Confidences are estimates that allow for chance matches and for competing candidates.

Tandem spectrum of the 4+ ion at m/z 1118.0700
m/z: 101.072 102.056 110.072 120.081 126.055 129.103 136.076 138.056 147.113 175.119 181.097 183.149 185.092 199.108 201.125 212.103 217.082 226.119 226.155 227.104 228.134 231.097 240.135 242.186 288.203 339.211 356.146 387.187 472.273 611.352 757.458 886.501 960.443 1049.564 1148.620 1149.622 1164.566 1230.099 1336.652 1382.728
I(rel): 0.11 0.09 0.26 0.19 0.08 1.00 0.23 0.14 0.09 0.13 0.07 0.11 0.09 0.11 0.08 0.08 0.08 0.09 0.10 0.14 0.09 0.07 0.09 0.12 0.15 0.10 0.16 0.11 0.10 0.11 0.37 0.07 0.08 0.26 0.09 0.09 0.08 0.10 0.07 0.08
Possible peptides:
  LKTEPEEVSIEDSAQSDLKEVMVLNATESFVYEPKEQKK picked at isotope +1 | strong, 85%
Mods: none
Elemental formula: C195H315N47O70S
Monoisotopic mass: 4467.2255 Da
Share of listed intensity explained: 59%
Cleavages seen: 10 of 38
From protein: Gamma-interferon-inducible protein 16 (IFI16, Q16666)
Location: 560-598
Order taken from the database: L1-K2, T3-E4, P5-V21, V23-E28, S29-F30, P34-K38
Ions assigned:
m/z 101.072: Q immonium
m/z 102.056: E immonium
m/z 120.081: F immonium
m/z 129.103: y1-18
m/z 136.076: Y immonium
m/z 147.113: y1
m/z 242.186: b2
m/z 356.146: EPE internal
m/z 472.273: b4
m/z 611.352: PKEQK internal
m/z 757.458: y6
m/z 886.501: y7
m/z 1049.564: y8
m/z 1148.620: y9
m/z 1149.622: y9 iso1
m/z 1164.566: b21^2
m/z 1230.099: b22^2
m/z 1382.728: y11

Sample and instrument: The sample comes from Homo sapiens. The sample: material: peripheral blood mononuclear cells; treatment: inflammatory stimulation; extract: nuclear proteins; method: Q Exactive LC-MS/MS. Peptides were generated by digestion with trypsin. Fragmentation technique: HCD.